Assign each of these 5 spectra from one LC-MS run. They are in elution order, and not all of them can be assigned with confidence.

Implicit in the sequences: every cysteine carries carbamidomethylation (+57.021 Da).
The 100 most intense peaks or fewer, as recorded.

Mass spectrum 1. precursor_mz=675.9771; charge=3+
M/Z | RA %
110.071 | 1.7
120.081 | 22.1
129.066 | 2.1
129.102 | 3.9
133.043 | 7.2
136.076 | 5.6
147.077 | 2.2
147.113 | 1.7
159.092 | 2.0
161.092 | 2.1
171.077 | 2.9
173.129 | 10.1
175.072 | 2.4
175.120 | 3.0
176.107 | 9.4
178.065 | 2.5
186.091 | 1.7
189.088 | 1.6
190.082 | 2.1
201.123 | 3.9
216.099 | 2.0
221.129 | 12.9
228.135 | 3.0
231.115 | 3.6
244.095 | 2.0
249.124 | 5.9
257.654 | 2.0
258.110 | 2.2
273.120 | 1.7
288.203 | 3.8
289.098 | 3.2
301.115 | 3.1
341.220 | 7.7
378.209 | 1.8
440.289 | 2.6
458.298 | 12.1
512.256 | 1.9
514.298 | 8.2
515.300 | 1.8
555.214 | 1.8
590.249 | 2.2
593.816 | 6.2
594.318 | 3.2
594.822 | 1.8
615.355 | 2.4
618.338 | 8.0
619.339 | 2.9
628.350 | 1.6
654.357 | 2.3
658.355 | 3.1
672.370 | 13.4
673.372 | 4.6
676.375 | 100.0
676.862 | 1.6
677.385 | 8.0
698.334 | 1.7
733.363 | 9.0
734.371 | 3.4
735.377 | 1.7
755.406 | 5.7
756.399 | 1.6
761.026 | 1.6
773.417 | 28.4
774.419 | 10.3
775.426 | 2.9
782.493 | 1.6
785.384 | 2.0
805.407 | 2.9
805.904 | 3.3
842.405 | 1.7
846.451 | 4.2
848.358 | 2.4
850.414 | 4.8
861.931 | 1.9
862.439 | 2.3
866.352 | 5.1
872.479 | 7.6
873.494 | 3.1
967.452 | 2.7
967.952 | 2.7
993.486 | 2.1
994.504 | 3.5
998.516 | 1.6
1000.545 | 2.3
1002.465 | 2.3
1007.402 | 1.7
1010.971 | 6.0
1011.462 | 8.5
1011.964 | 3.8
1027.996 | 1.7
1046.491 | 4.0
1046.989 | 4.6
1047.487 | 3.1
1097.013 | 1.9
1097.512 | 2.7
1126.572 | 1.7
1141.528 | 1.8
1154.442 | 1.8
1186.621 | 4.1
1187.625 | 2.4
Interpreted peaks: {"175.120": "y1+", "288.203": "y2+", "514.298": "y4+", "257.654": "y4++", "615.355": "y5+", "672.370": "y6+", "773.417": "y7+", "872.479": "y8+", "1000.545": "y9+", "301.115": "b3+", "590.249": "b6+", "866.352": "b8+", "1154.442": "b10+", "654.357": "y6-H2O+", "755.406": "y7-H2O+", "756.399": "y7-NH3+", "378.209": "y7-H2O++", "848.358": "b8-H2O+", "273.120": "a3+", "120.081": "F immonium", "133.043": "C(cam) immonium", "515.300": "y4+ isotope", "673.372": "y6+ isotope", "774.419": "y7+ isotope", "775.426": "y7+ 2nd isotope"}
Candidate peptides:
* N(deam)GQSTTFECQVTGTPEIR, probability 0.98
Modifications: deamidation on N1 | Formula: C83H132N24O33S | Explained intensity: 29% | Bonds covered: 11 of 17 | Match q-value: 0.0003 | Species: Mus musculus

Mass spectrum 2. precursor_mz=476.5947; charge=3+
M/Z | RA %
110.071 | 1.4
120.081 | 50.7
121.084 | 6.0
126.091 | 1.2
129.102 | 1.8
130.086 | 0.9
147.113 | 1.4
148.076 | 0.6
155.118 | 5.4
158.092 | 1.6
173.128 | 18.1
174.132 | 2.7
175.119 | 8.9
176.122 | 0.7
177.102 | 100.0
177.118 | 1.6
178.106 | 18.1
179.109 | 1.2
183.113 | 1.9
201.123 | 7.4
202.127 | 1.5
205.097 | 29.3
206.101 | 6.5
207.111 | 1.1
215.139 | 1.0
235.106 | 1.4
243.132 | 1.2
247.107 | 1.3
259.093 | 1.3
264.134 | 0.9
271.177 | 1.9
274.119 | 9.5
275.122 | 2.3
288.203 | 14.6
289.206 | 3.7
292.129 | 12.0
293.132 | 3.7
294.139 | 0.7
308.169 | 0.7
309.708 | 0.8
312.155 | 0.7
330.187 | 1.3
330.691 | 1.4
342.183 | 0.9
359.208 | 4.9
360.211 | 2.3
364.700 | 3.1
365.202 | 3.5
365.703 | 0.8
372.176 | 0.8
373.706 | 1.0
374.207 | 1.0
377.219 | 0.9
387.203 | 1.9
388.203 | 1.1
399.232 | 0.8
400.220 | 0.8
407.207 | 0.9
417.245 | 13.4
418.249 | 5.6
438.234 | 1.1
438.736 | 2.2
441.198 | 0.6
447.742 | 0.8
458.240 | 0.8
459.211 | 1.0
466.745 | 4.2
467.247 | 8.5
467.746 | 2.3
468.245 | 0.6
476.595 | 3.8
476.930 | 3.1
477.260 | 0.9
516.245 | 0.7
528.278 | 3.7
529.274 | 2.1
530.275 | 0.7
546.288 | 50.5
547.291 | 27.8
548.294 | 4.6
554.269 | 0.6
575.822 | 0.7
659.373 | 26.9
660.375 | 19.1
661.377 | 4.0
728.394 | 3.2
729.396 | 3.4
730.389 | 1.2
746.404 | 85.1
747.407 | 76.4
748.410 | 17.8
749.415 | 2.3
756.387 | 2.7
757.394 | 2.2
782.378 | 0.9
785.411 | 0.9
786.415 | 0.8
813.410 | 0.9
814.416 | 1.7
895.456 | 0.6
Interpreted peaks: {"175.119": "y1+", "288.203": "y2+", "417.245": "y3+", "546.288": "y4+", "659.373": "y5+", "330.187": "y5++", "158.092": "y1-NH3+", "271.177": "y2-NH3+", "399.232": "y3-H2O+", "400.220": "y3-NH3+", "528.278": "y4-H2O+", "756.387": "y6-NH3+", "372.176": "LEE internal", "176.122": "y1+ isotope", "289.206": "y2+ isotope", "418.249": "y3+ isotope", "547.291": "y4+ isotope", "548.294": "y4+ 2nd isotope", "660.375": "y5+ isotope", "661.377": "y5+ 2nd isotope", "757.394": "y6-NH3+ isotope"}
Candidate peptides:
* QQLERNLEEIR, probability 0.85
Modifications: none | Formula: C59H102N20O21 | Explained intensity: 26% | Bonds covered: 5 of 10

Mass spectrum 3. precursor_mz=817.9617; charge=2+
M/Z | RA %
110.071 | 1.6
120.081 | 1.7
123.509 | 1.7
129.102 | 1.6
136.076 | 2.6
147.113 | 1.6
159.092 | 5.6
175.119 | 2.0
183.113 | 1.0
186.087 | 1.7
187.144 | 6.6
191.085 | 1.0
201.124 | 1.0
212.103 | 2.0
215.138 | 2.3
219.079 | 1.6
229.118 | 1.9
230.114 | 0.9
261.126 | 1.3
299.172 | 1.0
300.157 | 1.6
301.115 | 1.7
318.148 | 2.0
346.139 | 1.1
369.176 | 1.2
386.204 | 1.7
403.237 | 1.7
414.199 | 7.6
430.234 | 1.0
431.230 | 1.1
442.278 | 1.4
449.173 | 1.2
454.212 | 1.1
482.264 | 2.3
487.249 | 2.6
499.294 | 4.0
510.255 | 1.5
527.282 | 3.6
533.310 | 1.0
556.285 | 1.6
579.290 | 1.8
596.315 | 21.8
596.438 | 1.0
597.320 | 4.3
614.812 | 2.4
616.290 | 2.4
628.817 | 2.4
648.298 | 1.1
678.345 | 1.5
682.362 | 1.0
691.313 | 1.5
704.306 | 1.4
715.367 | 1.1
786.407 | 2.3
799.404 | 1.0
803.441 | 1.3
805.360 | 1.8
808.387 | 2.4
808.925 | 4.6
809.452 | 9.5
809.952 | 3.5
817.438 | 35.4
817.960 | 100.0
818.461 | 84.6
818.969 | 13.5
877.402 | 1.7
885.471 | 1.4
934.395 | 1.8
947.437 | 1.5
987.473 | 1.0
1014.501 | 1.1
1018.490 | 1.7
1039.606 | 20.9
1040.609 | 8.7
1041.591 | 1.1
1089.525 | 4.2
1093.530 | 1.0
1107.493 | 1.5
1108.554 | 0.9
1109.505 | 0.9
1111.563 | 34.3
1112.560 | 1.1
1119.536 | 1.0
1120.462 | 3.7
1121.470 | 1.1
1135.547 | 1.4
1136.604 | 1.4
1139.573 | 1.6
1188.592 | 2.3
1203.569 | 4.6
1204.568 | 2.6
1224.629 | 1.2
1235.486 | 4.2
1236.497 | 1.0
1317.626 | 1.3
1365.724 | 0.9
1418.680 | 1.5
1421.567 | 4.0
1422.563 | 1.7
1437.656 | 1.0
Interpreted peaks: -
Candidate peptides: not identified

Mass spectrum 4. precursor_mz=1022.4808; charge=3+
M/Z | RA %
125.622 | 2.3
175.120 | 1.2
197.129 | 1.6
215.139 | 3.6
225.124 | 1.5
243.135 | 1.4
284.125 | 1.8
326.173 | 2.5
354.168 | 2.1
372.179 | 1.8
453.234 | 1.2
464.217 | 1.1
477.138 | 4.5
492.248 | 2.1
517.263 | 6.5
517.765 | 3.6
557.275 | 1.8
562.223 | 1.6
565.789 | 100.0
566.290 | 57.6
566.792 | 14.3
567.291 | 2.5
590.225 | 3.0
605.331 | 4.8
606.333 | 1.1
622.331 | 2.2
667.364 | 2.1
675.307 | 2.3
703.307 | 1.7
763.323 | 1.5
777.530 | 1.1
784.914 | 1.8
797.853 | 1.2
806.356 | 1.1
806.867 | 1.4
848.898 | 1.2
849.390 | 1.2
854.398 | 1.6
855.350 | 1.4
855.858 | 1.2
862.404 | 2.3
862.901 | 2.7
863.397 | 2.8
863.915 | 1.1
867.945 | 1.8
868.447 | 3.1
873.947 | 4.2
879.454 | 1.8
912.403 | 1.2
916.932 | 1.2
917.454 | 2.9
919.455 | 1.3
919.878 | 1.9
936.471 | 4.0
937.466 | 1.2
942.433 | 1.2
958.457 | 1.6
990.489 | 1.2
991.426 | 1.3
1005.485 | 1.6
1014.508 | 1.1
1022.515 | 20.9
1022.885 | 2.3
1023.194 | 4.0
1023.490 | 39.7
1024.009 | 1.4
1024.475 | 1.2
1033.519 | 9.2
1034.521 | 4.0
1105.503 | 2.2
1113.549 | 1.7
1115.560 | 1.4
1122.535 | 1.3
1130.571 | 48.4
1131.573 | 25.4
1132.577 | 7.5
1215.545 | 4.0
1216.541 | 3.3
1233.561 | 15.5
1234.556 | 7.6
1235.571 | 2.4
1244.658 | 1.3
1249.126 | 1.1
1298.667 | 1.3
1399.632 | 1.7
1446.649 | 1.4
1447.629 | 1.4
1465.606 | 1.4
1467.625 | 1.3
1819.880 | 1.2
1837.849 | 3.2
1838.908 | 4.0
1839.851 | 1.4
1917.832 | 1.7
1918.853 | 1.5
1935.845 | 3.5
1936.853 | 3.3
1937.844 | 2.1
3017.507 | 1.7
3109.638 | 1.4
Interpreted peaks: {"175.120": "y1+", "667.364": "y5+", "879.454": "y7+", "936.471": "y8+", "1033.519": "y9+", "517.263": "y9++", "1130.571": "y10+", "565.789": "y10++", "622.331": "y11++", "784.914": "y14++", "916.932": "y16++", "243.135": "b2+", "372.179": "b3+", "1105.503": "b9+", "1233.561": "b10+", "855.350": "b14++", "1935.845": "b16+", "862.404": "y7-NH3+", "1113.549": "y10-NH3+", "557.275": "y10-NH3++", "867.945": "y16-H3PO4++", "1249.126": "y22-H3PO4++", "225.124": "b2-H2O+", "354.168": "b3-H2O+", "453.234": "b4-H2O+", "1215.545": "b10-H2O+", "1399.632": "b12-H3PO4+", "806.356": "b14-H3PO4++", "1917.832": "b16-H2O+", "215.139": "a2+", "326.173": "PDL internal", "464.217": "PPGPD internal", "477.138": "PS(ph)PD internal", "590.225": "PS(ph)PDL internal", "703.307": "PS(ph)PDLI internal", "517.765": "y9++ isotope", "566.290": "y10++ isotope", "566.792": "y10++ 2nd isotope", "567.291": "y10++ 3rd isotope", "855.858": "b14++ isotope", "868.447": "y16-H3PO4++ isotope", "937.466": "y8+ isotope", "1034.521": "y9+ isotope", "1131.573": "y10+ isotope", "1132.577": "y10+ 2nd isotope", "1216.541": "b10-H2O+ isotope", "1234.556": "b10+ isotope", "1936.853": "b16+ isotope", "1937.844": "b16+ 2nd isotope"}
Candidate peptides:
* EIEVDEKDFQPS(ph)PDLIPPGPDVQHQR, probability 0.98
Modifications: phosphorylation on S12 | Formula: C131H202N35O48P | Explained intensity: 72% | Bonds covered: 13 of 25 | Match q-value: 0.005 | Species: Mus musculus

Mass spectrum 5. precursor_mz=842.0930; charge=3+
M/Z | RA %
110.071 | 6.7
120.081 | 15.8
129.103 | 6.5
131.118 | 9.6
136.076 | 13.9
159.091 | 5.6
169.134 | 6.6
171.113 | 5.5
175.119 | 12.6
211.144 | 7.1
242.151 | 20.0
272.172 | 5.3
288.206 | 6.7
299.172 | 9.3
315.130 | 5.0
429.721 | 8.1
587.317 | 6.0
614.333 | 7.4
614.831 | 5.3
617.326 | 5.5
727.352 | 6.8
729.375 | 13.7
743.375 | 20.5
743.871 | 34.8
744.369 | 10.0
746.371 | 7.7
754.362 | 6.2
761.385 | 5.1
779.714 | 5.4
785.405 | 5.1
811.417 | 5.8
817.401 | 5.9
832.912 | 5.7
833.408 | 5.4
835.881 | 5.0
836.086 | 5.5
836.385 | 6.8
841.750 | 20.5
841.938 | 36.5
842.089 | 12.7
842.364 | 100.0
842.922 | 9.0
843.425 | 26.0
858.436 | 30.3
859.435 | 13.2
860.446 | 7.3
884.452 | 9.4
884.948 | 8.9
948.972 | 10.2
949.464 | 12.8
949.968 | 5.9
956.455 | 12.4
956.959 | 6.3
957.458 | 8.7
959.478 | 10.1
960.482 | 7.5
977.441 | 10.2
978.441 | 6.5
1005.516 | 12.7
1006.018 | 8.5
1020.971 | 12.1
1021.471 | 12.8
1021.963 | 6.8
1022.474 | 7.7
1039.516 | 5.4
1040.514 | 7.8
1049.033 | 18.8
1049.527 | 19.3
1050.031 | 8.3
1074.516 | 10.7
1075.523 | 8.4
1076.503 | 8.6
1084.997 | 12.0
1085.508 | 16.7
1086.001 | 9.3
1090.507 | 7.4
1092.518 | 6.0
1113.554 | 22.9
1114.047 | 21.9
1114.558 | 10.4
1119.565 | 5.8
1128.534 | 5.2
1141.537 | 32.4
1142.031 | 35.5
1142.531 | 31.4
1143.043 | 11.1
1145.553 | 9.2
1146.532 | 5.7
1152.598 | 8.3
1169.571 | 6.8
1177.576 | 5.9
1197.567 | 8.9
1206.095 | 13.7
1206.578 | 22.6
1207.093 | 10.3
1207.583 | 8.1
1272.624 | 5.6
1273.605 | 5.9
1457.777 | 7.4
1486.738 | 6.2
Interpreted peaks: {"175.119": "y1+", "587.317": "y5+", "761.385": "y7+", "858.436": "y8+", "429.721": "y8++", "959.478": "y9+", "1074.516": "y10+", "1145.553": "y11+", "1273.605": "y12+", "948.972": "y17++", "1005.516": "y18++", "1049.033": "y19++", "1113.554": "y20++", "1177.576": "y21++", "1206.095": "y22++", "171.113": "b2+", "299.172": "b3+", "1039.516": "b9+", "1152.598": "b10+", "1128.534": "y11-NH3+", "1040.514": "y19-NH3++", "1197.567": "y22-NH3++", "836.086": "parent-H2O+++", "842.089": "parent+++", "315.130": "GQE internal", "120.081": "F immonium", "859.435": "y8+ isotope", "960.482": "y9+ isotope", "1006.018": "y18++ isotope", "1049.527": "y19++ isotope", "1050.031": "y19++ 2nd isotope", "1075.523": "y10+ isotope", "1114.047": "y20++ isotope", "1114.558": "y20++ 2nd isotope"}
Candidate peptides:
* IGQESLEFILVQADTPSSPSIDR + a sodium ion in place of a proton (+21.982 Da) (site open), probability 0.90
Species: Mus musculus

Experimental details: The biological source of the sample is Mus musculus. The study asks how loss of TNFα in muscle affects myoblast differentiation and which proteins in the TNFα pathway change. Primary myoblasts from floxed control and TNFα conditional knockout mice were differentiated for 2 days, and their nuclear and cytoplasmic proteins were profiled separately. The sample: material: primary myoblasts; genotype: floxed control (Tnf flox); time: 2 days differentiation; extract: nuclear protein fraction. Enzymatic digestion was performed using trypsin. For these measurements the instrument was Orbitrap Exploris 480 and fragmentation was done by HCD.